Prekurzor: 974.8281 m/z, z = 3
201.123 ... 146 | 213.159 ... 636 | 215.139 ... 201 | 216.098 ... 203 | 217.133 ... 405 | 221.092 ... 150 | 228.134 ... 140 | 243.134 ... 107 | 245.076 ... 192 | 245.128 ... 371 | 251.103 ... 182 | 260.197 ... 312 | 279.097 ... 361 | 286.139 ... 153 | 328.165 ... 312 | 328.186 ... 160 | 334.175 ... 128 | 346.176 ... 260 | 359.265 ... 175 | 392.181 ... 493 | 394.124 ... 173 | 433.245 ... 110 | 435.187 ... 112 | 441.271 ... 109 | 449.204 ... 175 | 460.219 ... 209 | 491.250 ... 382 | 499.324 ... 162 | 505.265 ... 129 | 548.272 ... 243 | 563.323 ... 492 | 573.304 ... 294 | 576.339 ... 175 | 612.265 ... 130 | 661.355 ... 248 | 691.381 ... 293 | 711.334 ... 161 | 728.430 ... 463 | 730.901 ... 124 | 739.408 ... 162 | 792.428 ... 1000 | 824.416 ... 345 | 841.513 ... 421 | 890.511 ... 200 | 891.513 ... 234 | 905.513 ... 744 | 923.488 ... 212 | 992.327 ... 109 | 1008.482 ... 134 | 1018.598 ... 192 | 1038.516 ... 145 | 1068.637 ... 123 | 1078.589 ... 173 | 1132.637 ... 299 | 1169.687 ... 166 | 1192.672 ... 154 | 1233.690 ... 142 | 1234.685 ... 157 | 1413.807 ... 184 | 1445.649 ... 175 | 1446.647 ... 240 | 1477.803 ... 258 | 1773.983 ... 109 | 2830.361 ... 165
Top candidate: VLYDLGYVDYDEPFTNLLTQGM(+15.99)VLK (99%)
Modifications: oxidation on M22 | Mass error: +7.4 ppm | Intensity explained: 84% | Protein: Leucine--tRNA ligase (leuS, A3DEU0) | Residues: 552-576 | Neutral mass: 2921.462 Da | Order not fixed by the main ion series: V1-L2, Y3-D4, L5-G6, Y10-E12, P13-F14, G21-M22, L24-K25
Marked peaks:
  792.43 y7
  905.51 y8
  213.16 b2
  392.18 int LYD
  563.32 y5
  728.43 y7-CH4SO
  841.51 y8-CH4SO
  217.13 int PF-CO
  491.25 b4
  245.13 int PF
  279.10 int YD
  824.42 b7
  260.20 y2
  328.17 int PFT-H2O
  1132.64 y10
  573.30 int PFTNL
  691.38 y6
  346.18 int PFT
  1477.80 y13
  661.36 b6
  1446.65 b12 iso1
  923.49 b8
  460.22 int PFTN
  216.10 int TN
  215.14 int LT
  245.08 int DE
  1018.60 y9
  1413.81 y13-CH4SO
  251.10 int YD-CO
  359.27 y3
  1445.65 b12
  449.20 int YDLG
  394.12 int DYD
  1169.69 y11-CH4SO
  499.32 y5-CH4SO
  739.41 y13²⁺
  1234.69 y11 iso1
  286.14 int DLG
  221.09 int GY
  1038.52 b9
  1233.69 y11
  228.13 int NL
  505.27 int LYDL
  334.18 int LGY
  730.90 y13-NH3²⁺
  1068.64 y10-CH4SO
  435.19 int GYVD
  433.25 int LGYV

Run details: Sample conditions: organism: SEM1b microbial consortium (Ruminiclostridium thermocellum, Coprothermobacter proteolyticus, Methanothermobacter thermautotrophicus and others); material: cells from culture; medium: spruce cellulose medium; time: 23 h. The digestion used trypsin. MS/MS on Q Exactive, fragmentation by HCD.